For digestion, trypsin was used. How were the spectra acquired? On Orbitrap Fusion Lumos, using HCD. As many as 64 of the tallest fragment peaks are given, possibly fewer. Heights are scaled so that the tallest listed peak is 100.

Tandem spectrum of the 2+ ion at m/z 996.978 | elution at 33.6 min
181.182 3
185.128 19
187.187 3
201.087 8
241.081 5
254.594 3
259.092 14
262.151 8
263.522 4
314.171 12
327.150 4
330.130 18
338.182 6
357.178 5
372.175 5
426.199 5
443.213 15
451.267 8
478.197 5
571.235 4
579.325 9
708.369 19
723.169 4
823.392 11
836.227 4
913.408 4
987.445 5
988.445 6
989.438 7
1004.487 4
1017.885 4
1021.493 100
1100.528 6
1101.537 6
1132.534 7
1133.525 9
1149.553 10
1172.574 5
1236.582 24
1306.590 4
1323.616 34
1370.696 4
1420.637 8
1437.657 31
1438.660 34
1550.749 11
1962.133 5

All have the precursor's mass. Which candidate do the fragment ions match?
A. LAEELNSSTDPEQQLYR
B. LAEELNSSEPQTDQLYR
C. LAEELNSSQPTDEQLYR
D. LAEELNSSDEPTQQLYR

C (LAEELNSSQPTDEQLYR). Matching b and y ions: 11 for A, 11 for B, 14 for C and 11 for D.

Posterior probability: 0.99
Assigned peaks: 185.128 [b2]; 201.087 [internal-AE]; 241.081 [internal-EE-H2O]; 259.092 [internal-EE]; 314.171 [b3]; 330.130 [internal-AEE]; 338.182 [y2]; 357.178 [internal-ELN]; 372.175 [internal-EEL]; 443.213 [b4]; 451.267 [y3]; 571.235 [internal-PTDEQ]; 579.325 [y4]; 708.369 [y5]; 823.392 [y6]; 1021.493 [y8]; 1132.534 [y9-NH3]; 1149.553 [y9]; 1236.582 [y10]; 1306.590 [y11-NH3]; 1323.616 [y11]; 1420.637 [y12-NH3]; 1437.657 [y12]; 1438.660 [y12 iso1]; 1550.749 [y13]